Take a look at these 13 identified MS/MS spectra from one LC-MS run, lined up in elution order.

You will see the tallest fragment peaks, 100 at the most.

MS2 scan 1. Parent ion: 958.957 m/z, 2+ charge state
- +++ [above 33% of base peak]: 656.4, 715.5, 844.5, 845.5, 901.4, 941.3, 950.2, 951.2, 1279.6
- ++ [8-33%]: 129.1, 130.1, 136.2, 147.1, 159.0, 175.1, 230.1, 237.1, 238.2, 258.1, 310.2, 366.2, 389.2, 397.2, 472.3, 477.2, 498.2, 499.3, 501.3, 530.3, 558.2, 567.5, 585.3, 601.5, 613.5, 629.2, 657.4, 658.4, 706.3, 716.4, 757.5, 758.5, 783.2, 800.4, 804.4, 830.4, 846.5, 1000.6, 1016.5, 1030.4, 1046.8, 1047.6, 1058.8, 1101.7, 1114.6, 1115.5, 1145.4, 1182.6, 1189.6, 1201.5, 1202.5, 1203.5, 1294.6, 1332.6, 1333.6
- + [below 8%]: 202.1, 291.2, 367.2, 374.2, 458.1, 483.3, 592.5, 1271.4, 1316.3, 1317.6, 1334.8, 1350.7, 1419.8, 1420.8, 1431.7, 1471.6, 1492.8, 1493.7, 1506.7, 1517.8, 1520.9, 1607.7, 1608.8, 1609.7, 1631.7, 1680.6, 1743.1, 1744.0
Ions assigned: y_1 +K = 147.1, y_2 +Y = 310.2, y_3 +S = 397.2, y_4 +T = 498.2, y_5 +S = 585.3, y_9 = 1016.5, y_10 +E = 1145.4, y_11 +G = 1202.5, y_12 +D = 1317.6, y_15++ +TRL = 844.5, b_2 +TQ = 230.1, b_6 = 715.5, b_8 +GE = 901.4, b_9 +V = 1000.6, b_10 +N = 1114.6, b_11 +S = 1201.5, b_12 +M = 1332.6, b_13 +S = 1419.8, b_14 +T = 1520.9, b_15 +S = 1607.7, b_15++ = 804.4, y_1-H2O = 129.1, a_2 = 202.1, a_14 = 1492.8, parent-H2O++ = 950.2, immonium Y = 136.2, b_10 iso1 = 1115.5, y_11 iso1 = 1203.5, b_12 iso1 = 1333.6, b_13 iso1 = 1420.8, b_15 iso1 = 1608.8
Ranked matches:
* TQTRLDGEVNSMSTSYK (0.99)

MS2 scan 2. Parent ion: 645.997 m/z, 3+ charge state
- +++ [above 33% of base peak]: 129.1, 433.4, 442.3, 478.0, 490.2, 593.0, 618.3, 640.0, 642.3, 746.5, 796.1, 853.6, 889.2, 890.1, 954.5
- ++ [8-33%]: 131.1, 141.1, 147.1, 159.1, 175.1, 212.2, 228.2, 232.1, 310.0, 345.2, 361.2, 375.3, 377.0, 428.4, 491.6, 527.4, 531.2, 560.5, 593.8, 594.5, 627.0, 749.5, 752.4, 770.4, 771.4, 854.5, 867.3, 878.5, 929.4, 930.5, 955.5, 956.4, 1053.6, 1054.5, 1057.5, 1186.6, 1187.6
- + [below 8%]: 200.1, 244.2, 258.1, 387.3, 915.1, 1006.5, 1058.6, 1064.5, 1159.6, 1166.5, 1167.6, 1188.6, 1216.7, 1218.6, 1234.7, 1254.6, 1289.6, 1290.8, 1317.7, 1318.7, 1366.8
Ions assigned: y_1 +K = 147.1, y_7 = 867.3, y_8 +S = 954.5, y_8++ = 478.0, y_9 +V = 1053.6, y_10 +L = 1166.5, b_2 +AR = 228.2, b_6 = 642.3, b_7 +K = 770.4, b_8++ +L = 442.3, b_9++ +V = 491.6, b_11++ +SD = 593.0, y_1-H2O = 129.1, b_8-H2O++ = 433.4, a_2 = 200.1, y_6++ or b_7-H2O++ = 377.0, b_5 or y_9++ = 527.4, y_6 or b_7-H2O = 752.4, parent-H2O+++ = 640.0, b_7 iso1 = 771.4, y_8 iso1 = 955.5, y_9 iso1 = 1054.5
Ranked matches:
* AREGLDKLVSDANEQYK (0.99)

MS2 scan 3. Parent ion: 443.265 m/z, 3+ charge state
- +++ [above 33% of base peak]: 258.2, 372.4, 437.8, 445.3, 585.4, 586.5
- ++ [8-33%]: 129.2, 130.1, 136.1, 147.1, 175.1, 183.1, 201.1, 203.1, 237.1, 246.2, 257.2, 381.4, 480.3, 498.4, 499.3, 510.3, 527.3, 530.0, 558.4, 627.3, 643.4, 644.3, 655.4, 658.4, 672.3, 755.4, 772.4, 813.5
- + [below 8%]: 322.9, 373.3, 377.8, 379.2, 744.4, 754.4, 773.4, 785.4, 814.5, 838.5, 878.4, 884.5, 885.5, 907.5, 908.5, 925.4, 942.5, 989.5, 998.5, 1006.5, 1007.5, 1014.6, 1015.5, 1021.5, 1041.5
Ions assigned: y_1 +R = 175.1, y_4++ +ALR = 258.2, y_5++ +E = 322.9, y_6++ +V = 372.4, y_9++ +SLD = 530.0, b_5 = 585.4, b_7 +VE = 813.5, b_8 +A = 884.5, y_4-NH3 = 498.4, y_5-NH3 = 627.3, a_1 = 129.2, b_7 iso1 = 814.5, b_8 iso1 = 885.5
Ranked matches:
* RLSLDVEALRR (0.99)

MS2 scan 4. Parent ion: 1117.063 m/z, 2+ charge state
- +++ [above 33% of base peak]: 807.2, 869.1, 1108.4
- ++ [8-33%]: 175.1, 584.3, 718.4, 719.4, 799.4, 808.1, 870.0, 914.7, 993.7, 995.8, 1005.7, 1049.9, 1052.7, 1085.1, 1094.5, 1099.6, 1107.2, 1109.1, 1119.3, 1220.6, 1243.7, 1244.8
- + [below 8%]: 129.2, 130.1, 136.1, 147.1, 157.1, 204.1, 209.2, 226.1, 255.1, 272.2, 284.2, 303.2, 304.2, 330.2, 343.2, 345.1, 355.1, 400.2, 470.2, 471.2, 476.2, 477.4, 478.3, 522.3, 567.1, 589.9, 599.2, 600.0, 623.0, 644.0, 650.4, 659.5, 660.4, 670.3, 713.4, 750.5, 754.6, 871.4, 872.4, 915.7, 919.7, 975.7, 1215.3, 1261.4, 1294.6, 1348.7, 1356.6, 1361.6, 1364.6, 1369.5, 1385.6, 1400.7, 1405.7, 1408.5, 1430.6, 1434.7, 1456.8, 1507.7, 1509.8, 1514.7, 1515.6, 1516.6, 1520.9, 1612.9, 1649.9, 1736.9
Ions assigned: y_1 +R = 175.1, y_2 +P = 272.2, y_5 +SPQ = 584.3, y_6 +E = 713.4, y_13 = 1434.7, b_3 +RSV = 343.2, b_7 = 670.3, b_8 +E = 799.4, b_13 = 1294.6, b_15 +PE = 1520.9, b_16 +E = 1649.9, b_17 +S = 1736.9, b_17++ = 869.1, y_1-H2O = 157.1, y_2-NH3 = 255.1, y_11-H2O = 1220.6, b_2-H2O = 226.1, a_1 = 129.2, y_19++ or b_10 = 995.8, y_9 or b_11 = 1052.7, parent-H2O++ = 1108.4
Ranked matches:
* RSVGVGNEPVGELPEESPQPR (0.99)

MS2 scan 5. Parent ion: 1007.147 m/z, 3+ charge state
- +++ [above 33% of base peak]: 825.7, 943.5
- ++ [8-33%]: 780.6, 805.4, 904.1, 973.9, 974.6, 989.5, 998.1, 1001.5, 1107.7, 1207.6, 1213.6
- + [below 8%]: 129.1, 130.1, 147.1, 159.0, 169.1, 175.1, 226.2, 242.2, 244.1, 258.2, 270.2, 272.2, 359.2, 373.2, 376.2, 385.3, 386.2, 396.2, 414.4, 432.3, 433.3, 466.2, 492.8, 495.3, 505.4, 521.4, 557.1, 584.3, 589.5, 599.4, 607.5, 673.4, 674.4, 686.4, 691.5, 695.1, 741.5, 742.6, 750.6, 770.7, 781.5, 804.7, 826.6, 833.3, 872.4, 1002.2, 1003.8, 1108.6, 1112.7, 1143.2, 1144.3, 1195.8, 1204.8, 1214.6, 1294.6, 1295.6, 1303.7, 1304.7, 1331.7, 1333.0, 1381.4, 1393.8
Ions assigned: y_1 +K = 147.1, y_7 = 805.4, y_11 = 1207.6, y_12 +S = 1294.6, y_18++ = 904.1, b_10++ = 492.8, b_11++ +G = 521.4, b_12 +A = 1112.7, b_13 +T = 1213.6, b_13++ = 607.5, b_24++ = 1107.7, parent-H2O+++ = 1001.5, b_13 iso1 = 1214.6, y_12 iso1 = 1295.6
Ranked matches:
* RHSSTGDSVGGATPATGSVSGESEPEATFLK (0.90)

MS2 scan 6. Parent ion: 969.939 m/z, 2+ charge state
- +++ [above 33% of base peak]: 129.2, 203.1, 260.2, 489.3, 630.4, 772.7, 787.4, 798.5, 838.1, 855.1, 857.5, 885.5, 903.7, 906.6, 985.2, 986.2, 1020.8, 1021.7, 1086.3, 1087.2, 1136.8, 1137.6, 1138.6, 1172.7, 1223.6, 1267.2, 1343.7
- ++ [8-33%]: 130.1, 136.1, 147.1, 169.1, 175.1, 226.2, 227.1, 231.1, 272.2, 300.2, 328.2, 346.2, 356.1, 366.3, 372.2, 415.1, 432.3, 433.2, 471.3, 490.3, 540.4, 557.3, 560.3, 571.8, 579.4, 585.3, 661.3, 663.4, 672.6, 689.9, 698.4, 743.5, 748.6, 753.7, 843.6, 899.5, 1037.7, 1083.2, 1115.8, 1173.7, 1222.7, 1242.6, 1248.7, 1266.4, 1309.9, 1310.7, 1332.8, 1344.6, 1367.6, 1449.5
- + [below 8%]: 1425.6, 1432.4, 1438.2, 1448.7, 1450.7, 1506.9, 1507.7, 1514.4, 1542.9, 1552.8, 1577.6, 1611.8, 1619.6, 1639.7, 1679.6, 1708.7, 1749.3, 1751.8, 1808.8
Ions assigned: y_1 +K = 147.1, y_2 +L = 260.2, y_4 +GD = 432.3, y_5 +Q = 560.3, y_6 +T = 661.3, y_7 +H = 798.5, y_8 +S = 885.5, y_11 +DEI = 1242.6, y_12 +T = 1343.7, y_12++ = 672.6, y_13 +Y = 1506.9, y_13++ = 753.7, y_15 +SD = 1708.7, y_15++ = 855.1, b_2 +MV = 231.1, b_4 +SD = 433.2, b_13 = 1507.7, b_15 +GD = 1679.6, y_1-H2O = 129.2, y_12-H2O++ = 663.4, b_3-H2O = 300.2, b_4-H2O = 415.1, a_2 = 203.1, immonium Y = 136.1, y_12 iso1 = 1344.6
Ranked matches:
* MVSDYTDEISHTQGDLK (0.99)

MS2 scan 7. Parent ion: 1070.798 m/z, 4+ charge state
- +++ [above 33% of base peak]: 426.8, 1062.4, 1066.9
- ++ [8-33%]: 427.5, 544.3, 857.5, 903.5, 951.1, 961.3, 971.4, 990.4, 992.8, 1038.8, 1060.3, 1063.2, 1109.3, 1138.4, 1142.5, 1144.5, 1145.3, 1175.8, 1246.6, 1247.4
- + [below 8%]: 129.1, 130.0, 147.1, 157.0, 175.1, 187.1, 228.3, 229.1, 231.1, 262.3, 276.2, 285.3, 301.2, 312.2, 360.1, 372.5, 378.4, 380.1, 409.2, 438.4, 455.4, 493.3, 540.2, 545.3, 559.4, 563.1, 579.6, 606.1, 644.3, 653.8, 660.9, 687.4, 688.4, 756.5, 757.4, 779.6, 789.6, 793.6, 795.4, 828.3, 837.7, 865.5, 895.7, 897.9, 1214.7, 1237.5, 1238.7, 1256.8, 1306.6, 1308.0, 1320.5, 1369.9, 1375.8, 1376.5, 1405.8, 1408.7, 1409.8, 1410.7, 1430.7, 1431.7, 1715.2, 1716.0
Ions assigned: y_1 +R = 175.1, y_3 +QG = 360.1, y_5 +AL = 544.3, y_8 +TPD = 857.5, y_32++ = 1715.2, b_7++ = 426.8, b_11++ = 606.1, b_13 +PT = 1408.7, b_18++ = 990.4, b_19++ +P = 1038.8, b_21++ +PL = 1144.5, b_24++ +SHQ = 1320.5, b_30+++ = 1109.3, b_32+++ +VT = 1175.8, b_34+++ +PD = 1246.6, y_1-H2O = 157.0, b_17-H2O++ = 903.5, a_1 = 129.1, y_5 iso1 = 545.3, b_13 iso1 = 1409.8
Ranked matches:
* RQQRPADGLTSPTCALQRPPLSHQQAQTQEVTPDALQGR (0.98)

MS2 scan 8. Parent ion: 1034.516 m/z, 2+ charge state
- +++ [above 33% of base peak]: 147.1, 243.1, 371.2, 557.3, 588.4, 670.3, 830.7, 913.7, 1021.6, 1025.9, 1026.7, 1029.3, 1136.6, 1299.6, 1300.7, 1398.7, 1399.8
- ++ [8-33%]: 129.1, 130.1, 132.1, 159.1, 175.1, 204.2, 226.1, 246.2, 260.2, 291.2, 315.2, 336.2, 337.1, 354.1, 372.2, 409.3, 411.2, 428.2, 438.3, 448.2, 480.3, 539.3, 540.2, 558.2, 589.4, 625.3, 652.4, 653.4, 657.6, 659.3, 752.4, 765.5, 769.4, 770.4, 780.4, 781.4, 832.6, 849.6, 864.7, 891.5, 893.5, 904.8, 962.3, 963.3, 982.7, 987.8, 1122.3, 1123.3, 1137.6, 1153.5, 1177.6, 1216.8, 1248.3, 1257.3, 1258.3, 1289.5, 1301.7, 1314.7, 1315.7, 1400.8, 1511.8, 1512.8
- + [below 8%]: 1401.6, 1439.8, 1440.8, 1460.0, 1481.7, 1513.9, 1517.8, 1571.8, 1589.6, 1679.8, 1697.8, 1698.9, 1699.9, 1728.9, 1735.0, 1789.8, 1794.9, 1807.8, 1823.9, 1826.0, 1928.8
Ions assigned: y_1 +K = 147.1, y_2 +V = 246.2, y_3 +Y = 409.3, y_4 +A = 480.3, y_6 +RE = 765.5, y_7 +Q = 893.5, y_8 +Q = 1021.6, y_9 +D = 1136.6, y_10 +Y = 1299.6, y_11 +V = 1398.7, y_12 +L = 1511.8, y_13 +W = 1697.8, y_13++ = 849.6, y_14 +Q = 1826.0, y_14++ = 913.7, b_2 +NQ = 243.1, b_3 +Q = 371.2, b_4 +W = 557.3, b_5 +L = 670.3, b_6 +V = 769.4, b_13++ = 830.7, y_1-H2O = 129.1, y_13-H2O = 1679.8, b_2-NH3 = 226.1, b_3-NH3 = 354.1, b_4-H2O = 539.3, b_5-H2O = 652.4, b_5-NH3 = 653.4, b_6-NH3 = 752.4, b_12-NH3 = 1571.8, a_14 = 1794.9, parent-H2O++ = 1025.9, immonium W = 159.1, b_3 iso1 = 372.2, b_4 iso1 = 558.2, b_6 iso1 = 770.4, y_9 iso1 = 1137.6, y_10 iso1 = 1300.7, y_11 iso1 = 1399.8, y_12 iso1 = 1512.8
Ranked matches:
* NQQWLVYDQQREAYVK (0.99)

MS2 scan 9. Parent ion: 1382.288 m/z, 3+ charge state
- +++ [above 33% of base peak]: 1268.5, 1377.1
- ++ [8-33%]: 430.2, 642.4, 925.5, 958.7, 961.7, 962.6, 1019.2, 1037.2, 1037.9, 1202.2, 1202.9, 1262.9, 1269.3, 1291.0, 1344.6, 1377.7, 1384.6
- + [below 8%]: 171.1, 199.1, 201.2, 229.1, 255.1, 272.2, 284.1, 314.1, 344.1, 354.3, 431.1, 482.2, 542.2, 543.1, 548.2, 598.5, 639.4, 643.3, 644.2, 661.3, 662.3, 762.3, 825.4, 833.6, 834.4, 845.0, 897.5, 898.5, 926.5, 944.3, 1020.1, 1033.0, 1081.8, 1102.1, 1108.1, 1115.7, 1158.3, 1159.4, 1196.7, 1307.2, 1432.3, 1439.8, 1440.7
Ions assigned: y_2 +PR = 272.2, y_4 +SA = 430.2, y_6 +PD = 642.4, y_9 +PGE = 925.5, y_11 +SF = 1159.4, y_19++ = 958.7, y_34+++ = 1202.2, b_8 = 825.4, b_20++ = 1115.7, b_36+++ = 1268.5, b_26-H2O++ = 1384.6, b_29-H2O+++ = 1019.2, a_2 = 201.2, y_4 iso1 = 431.1, y_6 iso1 = 643.3, y_9 iso1 = 926.5
Ranked matches:
* DLDPTPADQYSGPSEHRTFDHSASSSLSSFPGEPDSAPR (0.90)

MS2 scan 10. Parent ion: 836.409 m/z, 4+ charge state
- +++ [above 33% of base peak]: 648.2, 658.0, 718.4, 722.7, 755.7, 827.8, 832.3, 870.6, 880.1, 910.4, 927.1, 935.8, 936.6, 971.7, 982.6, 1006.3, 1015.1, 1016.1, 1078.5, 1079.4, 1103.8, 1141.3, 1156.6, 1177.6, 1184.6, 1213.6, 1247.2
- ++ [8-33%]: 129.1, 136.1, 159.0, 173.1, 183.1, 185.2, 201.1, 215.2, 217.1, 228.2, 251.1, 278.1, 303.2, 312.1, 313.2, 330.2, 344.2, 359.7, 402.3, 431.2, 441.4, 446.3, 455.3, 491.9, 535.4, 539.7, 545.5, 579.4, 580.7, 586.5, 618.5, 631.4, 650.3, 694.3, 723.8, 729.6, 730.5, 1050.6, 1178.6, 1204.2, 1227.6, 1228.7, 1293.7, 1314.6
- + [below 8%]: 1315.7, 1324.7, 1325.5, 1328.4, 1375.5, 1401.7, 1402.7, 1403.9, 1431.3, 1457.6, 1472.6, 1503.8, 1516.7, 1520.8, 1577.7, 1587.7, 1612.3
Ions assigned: y_2 +RK = 303.2, y_5 +SQI = 631.4, y_6 +S = 718.4, y_6++ = 359.7, y_7++ +Y = 441.4, y_8 +T = 982.6, y_8++ = 491.9, y_10 +SS = 1156.6, y_11 +A = 1227.6, y_13 +SS = 1401.7, y_14 +A = 1472.6, y_22+++ = 755.7, b_6 = 650.3, b_10 = 1078.5, b_10++ = 539.7, b_11 +V = 1177.6, b_18++ = 935.8, b_19++ +A = 971.7, b_19+++ = 648.2, y_1-H2O = 129.1, b_17-H2O++ = 870.6, b_18-H2O++ = 927.1, b_5 or y_9++ = 535.4, b_12++ or y_12++ = 658.0, y_20++ or b_20++ = 1015.1, b_12 or y_12 = 1314.6, parent-H2O++++ = 832.3, immonium Y = 136.1, b_10 iso1 = 1079.4, b_11 iso1 = 1178.6, y_11 iso1 = 1228.7, y_13 iso1 = 1402.7
Ranked matches:
* SGSFRDPTDDVHGSVLSLASSASSTYSSQIRK (0.99)

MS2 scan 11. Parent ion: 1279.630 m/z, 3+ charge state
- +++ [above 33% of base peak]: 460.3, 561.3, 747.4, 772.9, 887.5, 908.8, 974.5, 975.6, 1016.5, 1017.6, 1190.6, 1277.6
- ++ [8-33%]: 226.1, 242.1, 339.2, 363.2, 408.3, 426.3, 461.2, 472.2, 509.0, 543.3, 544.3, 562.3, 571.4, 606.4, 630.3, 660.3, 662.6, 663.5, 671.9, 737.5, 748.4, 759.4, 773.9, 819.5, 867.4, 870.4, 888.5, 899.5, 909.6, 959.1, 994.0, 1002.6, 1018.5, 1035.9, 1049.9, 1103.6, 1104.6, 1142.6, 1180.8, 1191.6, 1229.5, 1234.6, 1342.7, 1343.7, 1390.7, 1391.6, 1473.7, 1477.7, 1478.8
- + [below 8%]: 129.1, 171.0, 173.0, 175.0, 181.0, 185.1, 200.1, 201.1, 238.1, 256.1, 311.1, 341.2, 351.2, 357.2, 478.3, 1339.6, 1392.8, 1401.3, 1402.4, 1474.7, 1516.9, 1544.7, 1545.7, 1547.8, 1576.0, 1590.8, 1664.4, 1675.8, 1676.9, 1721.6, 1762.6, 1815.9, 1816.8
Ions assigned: y_1 +R = 175.0, y_3 +ST = 363.2, y_4 +P = 460.3, y_5 +T = 561.3, y_6 +V = 660.3, y_7 +S = 747.4, y_10 +PTA = 1016.5, y_10++ = 509.0, y_11 +S = 1103.6, y_12 +S = 1190.6, y_13 +S = 1277.6, y_14 +L = 1390.7, y_15 +S = 1477.7, y_16 +L = 1590.8, b_4 = 472.2, b_5 +A = 543.3, b_6 +S = 630.3, b_7 +E = 759.4, b_9 +GA = 887.5, b_10 +S = 974.5, b_12 +PA = 1142.6, b_13 +S = 1229.5, b_14 +L = 1342.7, b_14++ = 671.9, b_15 +M = 1473.7, b_15++ = 737.5, b_16 +A = 1544.7, b_16++ = 772.9, b_17 +M = 1675.8, b_24++ = 1180.8, b_9-NH3 = 870.4, b_20-H2O++ = 959.1, b_29-H2O++ = 1402.4, a_1 = 129.1, a_3 = 357.2, y_18++ or b_19-H2O++ = 908.8, y_20-NH3++ or y_20-H2O++ = 994.0, y_20++ or b_21-H2O++ = 1002.6, y_4 iso1 = 461.2, y_5 iso1 = 562.3, y_7 iso1 = 748.4, b_9 iso1 = 888.5, b_10 iso1 = 975.6, y_10 iso1 = 1017.6, y_11 iso1 = 1104.6, y_12 iso1 = 1191.6, b_14 iso1 = 1343.7, y_14 iso1 = 1391.6, b_15 iso1 = 1474.7, y_15 iso1 = 1478.8
Ranked matches:
* RDISASEGASPASLMAMGTTSPQLSLSSSPTASVTPSTR (0.99)

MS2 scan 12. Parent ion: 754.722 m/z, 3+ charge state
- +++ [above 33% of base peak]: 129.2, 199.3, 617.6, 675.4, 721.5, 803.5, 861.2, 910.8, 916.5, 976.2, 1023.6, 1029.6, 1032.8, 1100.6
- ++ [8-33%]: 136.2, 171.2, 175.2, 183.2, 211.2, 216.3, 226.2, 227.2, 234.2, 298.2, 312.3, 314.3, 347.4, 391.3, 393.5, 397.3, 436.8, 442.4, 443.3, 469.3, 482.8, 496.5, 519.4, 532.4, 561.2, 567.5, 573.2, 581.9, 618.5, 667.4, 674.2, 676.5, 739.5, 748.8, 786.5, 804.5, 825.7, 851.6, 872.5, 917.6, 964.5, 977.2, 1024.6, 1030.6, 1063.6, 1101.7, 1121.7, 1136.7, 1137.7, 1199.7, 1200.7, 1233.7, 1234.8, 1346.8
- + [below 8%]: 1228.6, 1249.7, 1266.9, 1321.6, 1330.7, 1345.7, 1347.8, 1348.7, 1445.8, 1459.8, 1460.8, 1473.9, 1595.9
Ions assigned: y_2 +SK = 234.2, y_3 +L = 347.4, y_9 = 1023.6, y_10 +L = 1136.7, y_12 +GH = 1330.7, y_13 +E = 1459.8, y_15++ +SC = 825.7, y_16++ +A = 861.2, y_17++ +V = 910.8, y_18++ +M = 976.2, y_19++ +L = 1032.8, y_20+++ +P = 721.5, b_2 +TP = 199.3, b_3 +L = 312.3, b_4 +M = 443.3, b_8 = 803.5, y_1-H2O = 129.2, y_2-H2O = 216.3, y_4-H2O = 442.4, a_2 = 171.2, parent-H2O+++ = 748.8, b_8 iso1 = 804.5, y_9 iso1 = 1024.6, y_10 iso1 = 1137.7, y_13 iso1 = 1460.8
Ranked matches:
* TPLMVASCEGHLSTVEFLLSK (0.99)

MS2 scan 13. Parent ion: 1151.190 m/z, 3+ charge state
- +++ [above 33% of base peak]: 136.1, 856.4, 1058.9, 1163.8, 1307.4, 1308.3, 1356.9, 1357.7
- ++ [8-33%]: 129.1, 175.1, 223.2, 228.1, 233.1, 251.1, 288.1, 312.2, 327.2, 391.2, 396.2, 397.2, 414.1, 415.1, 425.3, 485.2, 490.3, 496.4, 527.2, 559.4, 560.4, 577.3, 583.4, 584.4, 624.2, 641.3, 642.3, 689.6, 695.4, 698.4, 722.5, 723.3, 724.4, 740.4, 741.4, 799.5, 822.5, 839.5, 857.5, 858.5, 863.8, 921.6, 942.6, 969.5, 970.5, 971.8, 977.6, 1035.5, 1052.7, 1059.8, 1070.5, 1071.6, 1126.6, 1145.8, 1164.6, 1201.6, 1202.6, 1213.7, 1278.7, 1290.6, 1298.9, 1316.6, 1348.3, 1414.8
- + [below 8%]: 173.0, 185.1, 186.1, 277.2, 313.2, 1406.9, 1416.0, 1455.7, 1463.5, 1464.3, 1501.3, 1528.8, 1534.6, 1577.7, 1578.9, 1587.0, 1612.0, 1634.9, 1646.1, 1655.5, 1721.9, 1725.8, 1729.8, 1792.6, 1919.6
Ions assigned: y_1 +R = 175.1, y_2 +H = 312.2, y_3 +L = 425.3, y_4 +A = 496.4, y_5 +S = 583.4, y_6 +D = 698.4, y_7 +T = 799.5, y_8 +G = 856.4, y_9 +I = 969.5, y_9++ = 485.2, y_10 +T = 1070.5, y_11 +M = 1201.6, y_12 +D = 1316.6, y_15 +CGT = 1577.7, y_18++ +NDF = 977.6, y_22++ = 1163.8, y_24++ +MV = 1278.7, y_25++ +G = 1307.4, y_26++ +V = 1356.9, y_28++ +NV = 1463.5, b_2 +YS = 251.1, b_3 +Y = 414.1, b_4 +L = 527.2, b_5 +N = 641.3, b_6 +V = 740.4, b_7 +V = 839.5, b_10 +GMV = 1126.6, b_24++ = 1298.9, b_2-H2O = 233.1, b_3-H2O = 396.2, b_5-NH3 = 624.2, b_6-NH3 = 723.3, b_7-NH3 = 822.5, a_2 = 223.2, immonium Y = 136.1, b_3-H2O iso1 = 397.2, y_5 iso1 = 584.4, b_6-NH3 iso1 = 724.4, y_8 iso1 = 857.5, y_9 iso1 = 970.5, y_10 iso1 = 1071.6
Ranked matches:
* YSYLNVVGMVGSIDNDFCGTDMTIGTDSALHR (0.99)

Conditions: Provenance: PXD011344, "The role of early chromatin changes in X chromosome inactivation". The sample was sourced from Mus musculus. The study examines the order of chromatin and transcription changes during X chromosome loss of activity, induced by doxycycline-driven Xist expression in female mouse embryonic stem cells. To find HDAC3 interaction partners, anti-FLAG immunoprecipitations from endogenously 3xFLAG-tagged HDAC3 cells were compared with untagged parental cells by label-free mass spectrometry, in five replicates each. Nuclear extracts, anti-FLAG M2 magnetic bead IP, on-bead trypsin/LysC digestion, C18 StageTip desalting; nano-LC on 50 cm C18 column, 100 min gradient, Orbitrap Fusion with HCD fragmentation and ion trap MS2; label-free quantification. Conditions of this sample: strain: TX1072 female embryonic stem cell line or derived clone; material: embryonic stem cell nuclear extract; extract: anti-FLAG immunoprecipitation, on-bead digest. Proteolysis: trypsin. The mass spectrometer used was Orbitrap Fusion, with HCD as the fragmentation method. The fragment scans are low resolution (about ±0.5 m/z).